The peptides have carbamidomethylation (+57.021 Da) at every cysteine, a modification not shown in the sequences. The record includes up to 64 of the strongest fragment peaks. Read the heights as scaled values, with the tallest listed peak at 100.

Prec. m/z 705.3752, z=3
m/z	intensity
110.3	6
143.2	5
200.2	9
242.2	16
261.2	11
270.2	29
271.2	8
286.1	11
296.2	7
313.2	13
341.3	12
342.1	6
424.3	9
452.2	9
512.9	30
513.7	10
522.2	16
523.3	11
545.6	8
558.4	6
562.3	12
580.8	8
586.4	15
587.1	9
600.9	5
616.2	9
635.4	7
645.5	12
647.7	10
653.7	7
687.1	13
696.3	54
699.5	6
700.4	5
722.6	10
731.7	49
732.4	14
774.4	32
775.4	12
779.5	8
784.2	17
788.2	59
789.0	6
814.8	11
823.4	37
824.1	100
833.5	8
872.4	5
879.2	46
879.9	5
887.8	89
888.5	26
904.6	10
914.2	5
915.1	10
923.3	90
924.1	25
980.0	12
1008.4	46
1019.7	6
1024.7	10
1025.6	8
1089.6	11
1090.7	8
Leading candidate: VGLAQAIATAEGKAEGEEKGGK
Match confidence: 99%
Molecular formula: C89H152N26O33
Calculated mass: 2113.1015 Da
Precursor error: +1.1 ppm
Matched intensity: 52%
Peak identities:
110.3	6	?
143.2	5	?
200.2	9	?
242.2	16	a3
261.2	11	y3
270.2	29	b3
271.2	8	?
286.1	11	?
296.2	7	?
313.2	13	a4
341.3	12	b4
342.1	6	?
424.3	9	?
452.2	9	b5-NH3
512.9	30	?
513.7	10	?
522.2	16	b6-H2O
523.3	11	?
545.6	8	y11^2+
558.4	6	?
562.3	12	?
580.8	8	?
586.4	15	?
587.1	9	?
600.9	5	y12-H2O^2+
616.2	9	?
635.4	7	b7-H2O
645.5	12	y13^2+
647.7	10	?
653.7	7	?
687.1	13	?
696.3	54	y14^2+
699.5	6	prec-H2O^3+
700.4	5	?
722.6	10	?
731.7	49	y15^2+
732.4	14	?
774.4	32	?
775.4	12	?
779.5	8	?
784.2	17	?
788.2	59	y16^2+
789.0	6	?
814.8	11	?
823.4	37	y17^2+
824.1	100	?
833.5	8	y8
872.4	5	?
879.2	46	?
879.9	5	?
887.8	89	y18^2+
888.5	26	?
904.6	10	y9
914.2	5	?
915.1	10	?
923.3	90	y19^2+
924.1	25	?
980.0	12	y20^2+
1008.4	46	y21^2+
1019.7	6	?
1024.7	10	?
1025.6	8	?
1089.6	11	y11
1090.7	8	y11 isotope

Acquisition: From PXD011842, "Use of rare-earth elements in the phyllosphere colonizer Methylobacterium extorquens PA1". The sample derives from Methylorubrum extorquens PA1. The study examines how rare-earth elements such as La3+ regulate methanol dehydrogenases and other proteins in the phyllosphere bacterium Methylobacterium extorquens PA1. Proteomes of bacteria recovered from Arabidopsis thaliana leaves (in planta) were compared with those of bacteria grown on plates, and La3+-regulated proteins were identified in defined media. Sample details: strain: PA1; material: bacterial cells; setting: in planta (Arabidopsis thaliana phyllosphere). Protein cleavage by trypsin. The mass spectrometer used was Orbitrap Fusion, with HCD as the fragmentation method. MS2 resolution: low (0.5 m/z tolerance).